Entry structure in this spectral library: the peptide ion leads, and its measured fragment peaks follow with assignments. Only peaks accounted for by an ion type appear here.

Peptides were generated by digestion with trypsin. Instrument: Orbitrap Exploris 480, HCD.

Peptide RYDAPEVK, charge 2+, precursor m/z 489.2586
129.103;20 y1-H2O
130.087;18 y1-NH3
147.113;33 y1
227.103;3 internal PE
228.172;4 y2-H2O
246.182;28 y2
302.150;5 b5++
366.669;2 b6++
435.200;16 b3
472.279;3 y4
480.251;2 prec-H2O++
480.747;4 prec-NH3++
506.238;26 b4
543.315;5 y5
603.290;2 b5
704.339;17 a6
715.309;7 b6-NH3
732.334;100 b6
803.408;11 a7
821.405;1 y7
831.403;20 b7
Estimated confidence: near certain

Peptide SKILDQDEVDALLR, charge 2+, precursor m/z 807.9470
175.121;15 y1
198.125;6 b2-H2O
216.135;76 b2
288.207;7 y2
311.210;25 b3-H2O
329.221;44 b3
342.207;5 internal ILD
355.276;4 internal KIL
414.313;7 a4
442.306;20 b4
472.325;28 y4
539.320;5 b5-H2O
557.334;21 b5
587.356;15 y5
685.391;5 b6
686.422;14 y6
764.420;5 y13++
798.936;10 prec-H2O++
800.415;16 b7
815.464;24 y7
930.494;38 y8
1040.553;6 y9-H2O
1041.522;14 y9-NH3
1058.555;48 y9
1143.573;6 b10
1173.585;82 y10
1269.641;5 y11-NH3
1286.667;100 y11
1399.749;45 y12
Estimated confidence: near certain